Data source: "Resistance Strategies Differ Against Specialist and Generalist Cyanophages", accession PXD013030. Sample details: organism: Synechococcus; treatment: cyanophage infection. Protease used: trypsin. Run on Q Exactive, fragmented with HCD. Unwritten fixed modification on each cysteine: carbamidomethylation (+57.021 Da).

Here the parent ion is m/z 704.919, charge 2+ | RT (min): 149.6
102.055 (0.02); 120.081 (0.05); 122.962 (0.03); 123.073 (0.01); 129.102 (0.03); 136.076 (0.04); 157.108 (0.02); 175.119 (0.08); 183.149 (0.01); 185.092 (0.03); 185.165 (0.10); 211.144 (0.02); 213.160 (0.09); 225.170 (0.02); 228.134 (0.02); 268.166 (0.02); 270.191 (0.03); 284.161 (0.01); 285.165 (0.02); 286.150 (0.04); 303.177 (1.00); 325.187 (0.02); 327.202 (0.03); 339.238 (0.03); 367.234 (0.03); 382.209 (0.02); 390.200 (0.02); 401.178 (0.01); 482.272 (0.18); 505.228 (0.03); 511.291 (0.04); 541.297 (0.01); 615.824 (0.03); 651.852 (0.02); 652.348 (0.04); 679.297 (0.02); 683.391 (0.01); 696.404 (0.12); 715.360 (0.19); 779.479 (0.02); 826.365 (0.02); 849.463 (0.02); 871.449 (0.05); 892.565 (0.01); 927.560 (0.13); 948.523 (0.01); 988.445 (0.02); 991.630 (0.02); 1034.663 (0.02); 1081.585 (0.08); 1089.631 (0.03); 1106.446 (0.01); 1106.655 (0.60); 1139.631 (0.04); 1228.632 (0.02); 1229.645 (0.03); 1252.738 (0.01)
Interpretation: RLPDVVVLVDQR (50%); else RIPDVVVLVDQR (50%)
Leucine and isoleucine cannot be told apart here.
Ion assignments (best match):
102.055 (0.02) [?]; 120.081 (0.05) [?]; 122.962 (0.03) [?]; 123.073 (0.01) [?]; 129.102 (0.03) [?]; 136.076 (0.04) [?]; 157.108 (0.02) [y1-H2O]; 175.119 (0.08) [y1]; 183.149 (0.01) [internal LP-CO]; 185.092 (0.03) [?]; 185.165 (0.10) [internal VL-CO]; 211.144 (0.02) [internal LP]; 213.160 (0.09) [internal VL]; 225.170 (0.02) [?]; 228.134 (0.02) [?]; 268.166 (0.02) [?]; 270.191 (0.03) [b2]; 284.161 (0.01) [?]; 285.165 (0.02) [y2-H2O]; 286.150 (0.04) [y2-NH3]; 303.177 (1.00) [y2]; 325.187 (0.02) [?]; 327.202 (0.03) [?]; 339.238 (0.03) [?]; 367.234 (0.03) [?]; 382.209 (0.02) [?]; 390.200 (0.02) [?]; 401.178 (0.01) [y3-NH3]; 482.272 (0.18) [b4]; 505.228 (0.03) [?]; 511.291 (0.04) [?]; 541.297 (0.01) [?]; 615.824 (0.03) [?]; 651.852 (0.02) [?]; 652.348 (0.04) [?]; 679.297 (0.02) [?]; 683.391 (0.01) [?]; 696.404 (0.12) [prec-NH3 2+]; 715.360 (0.19) [?]; 779.479 (0.02) [b7]; 826.365 (0.02) [?]; 849.463 (0.02) [?]; 871.449 (0.05) [?]; 892.565 (0.01) [b8]; 927.560 (0.13) [y8]; 948.523 (0.01) [?]; 988.445 (0.02) [?]; 991.630 (0.02) [b9]; 1034.663 (0.02) [?]; 1081.585 (0.08) [?]; 1089.631 (0.03) [b10-NH3]; 1106.446 (0.01) [?]; 1106.655 (0.60) [b10]; 1139.631 (0.04) [y10]; 1228.632 (0.02) [?]; 1229.645 (0.03) [?]; 1252.738 (0.01) [y11]